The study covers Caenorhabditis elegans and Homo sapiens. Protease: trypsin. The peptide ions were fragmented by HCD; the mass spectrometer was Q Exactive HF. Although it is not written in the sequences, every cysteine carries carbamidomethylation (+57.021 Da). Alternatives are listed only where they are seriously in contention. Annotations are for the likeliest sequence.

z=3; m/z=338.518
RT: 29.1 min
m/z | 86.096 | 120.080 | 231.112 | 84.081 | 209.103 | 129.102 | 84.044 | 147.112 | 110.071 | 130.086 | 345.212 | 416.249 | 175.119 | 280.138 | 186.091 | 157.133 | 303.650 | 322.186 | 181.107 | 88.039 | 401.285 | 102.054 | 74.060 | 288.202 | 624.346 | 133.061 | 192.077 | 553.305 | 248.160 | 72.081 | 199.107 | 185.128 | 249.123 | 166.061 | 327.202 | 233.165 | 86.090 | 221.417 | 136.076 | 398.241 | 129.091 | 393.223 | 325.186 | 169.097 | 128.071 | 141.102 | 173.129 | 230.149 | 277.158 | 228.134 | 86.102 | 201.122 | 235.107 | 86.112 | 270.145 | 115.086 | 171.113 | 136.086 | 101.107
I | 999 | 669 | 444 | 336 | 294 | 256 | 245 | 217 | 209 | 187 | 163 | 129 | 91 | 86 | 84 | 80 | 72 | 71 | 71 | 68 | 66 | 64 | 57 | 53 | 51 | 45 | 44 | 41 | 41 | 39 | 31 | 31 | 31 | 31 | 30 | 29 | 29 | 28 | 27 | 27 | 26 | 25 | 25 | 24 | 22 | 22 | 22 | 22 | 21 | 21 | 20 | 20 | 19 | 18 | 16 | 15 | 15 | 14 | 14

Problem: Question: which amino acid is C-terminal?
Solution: That is lysine (K).

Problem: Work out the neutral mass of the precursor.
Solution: Using (m/z − 1.00728) × 3, the mass is 1012.532 Da.

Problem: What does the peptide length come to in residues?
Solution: A total of 9 residues.

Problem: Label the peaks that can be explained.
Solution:
mz,ion
147.11,y1 +K
74.06,y1²⁺
248.16,y2 +T
345.21,y3 +P
416.25,y4 +A
553.31,y5 +H
277.16,y5²⁺
624.35,y6 +A
129.10,y1-H2O
130.09,y1-NH3
230.15,y2-H2O
327.20,y3-H2O
398.24,y4-H2O
102.05,a1
249.12,a2
141.10,internal AP-CO
157.13,internal LA-CO
169.10,internal AP
171.11,internal PT-CO
181.11,internal AH-CO
185.13,internal LA
199.11,internal PT
209.10,internal AH
270.15,internal APT
280.14,internal AHA
322.19,internal LAH
393.22,internal LAHA
84.04,imm E-H2O
84.08,imm K-NH3
86.10,imm L/I
101.11,imm K
110.07,imm H
120.08,imm F

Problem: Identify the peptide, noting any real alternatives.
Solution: EFLAHAPTK
Assignment confidence: confident, 99%
Alternatives: n/a

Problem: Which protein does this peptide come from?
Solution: Retinitis pigmentosa 9 protein (RP9, Q8TA86, Homo sapiens), residues 82 to 90.

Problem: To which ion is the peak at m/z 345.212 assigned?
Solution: The ion y3 gives the peak at m/z 345.212; it corresponds to the last 3 residues (PTK), charge 1+.

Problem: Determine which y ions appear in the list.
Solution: y1, y2, y3, y4, y5 and y6.